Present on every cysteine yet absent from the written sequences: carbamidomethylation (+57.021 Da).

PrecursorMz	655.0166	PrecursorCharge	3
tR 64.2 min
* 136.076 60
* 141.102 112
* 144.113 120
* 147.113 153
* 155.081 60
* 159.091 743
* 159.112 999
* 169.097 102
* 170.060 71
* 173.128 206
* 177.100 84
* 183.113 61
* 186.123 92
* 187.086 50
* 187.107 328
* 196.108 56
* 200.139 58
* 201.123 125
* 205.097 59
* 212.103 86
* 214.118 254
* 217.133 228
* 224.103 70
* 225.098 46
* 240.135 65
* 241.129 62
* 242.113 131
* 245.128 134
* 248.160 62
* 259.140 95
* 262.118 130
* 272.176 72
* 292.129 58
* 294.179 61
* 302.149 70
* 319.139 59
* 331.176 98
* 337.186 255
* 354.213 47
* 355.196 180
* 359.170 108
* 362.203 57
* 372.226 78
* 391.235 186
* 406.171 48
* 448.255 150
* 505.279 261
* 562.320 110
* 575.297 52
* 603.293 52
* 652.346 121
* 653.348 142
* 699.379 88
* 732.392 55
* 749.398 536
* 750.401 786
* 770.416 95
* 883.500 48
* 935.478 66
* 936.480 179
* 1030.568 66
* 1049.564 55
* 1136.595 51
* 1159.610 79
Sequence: SVLSGFNVEFLAHSLNTK (confidence 99%)
Modifications: none
Formula: C89H139N23O27
Mass error: +3.5 ppm
Cleavages seen: 10 of 17
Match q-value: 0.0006
Observed mass: 1962.028 Da
Interpreted peaks: {"147.113": "y1", "159.112": "a2", "169.097": "b2-H2O", "187.107": "b2", "248.160": "y2", "292.129": "int. SGF", "319.139": "int. GFN", "362.203": "y3", "406.171": "int. SGFN", "562.320": "y5", "699.379": "y6", "770.416": "y7", "883.500": "y8", "1030.568": "y9", "1159.610": "y10"}

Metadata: The sample was digested using trypsin. The experiment used HCD for fragmentation.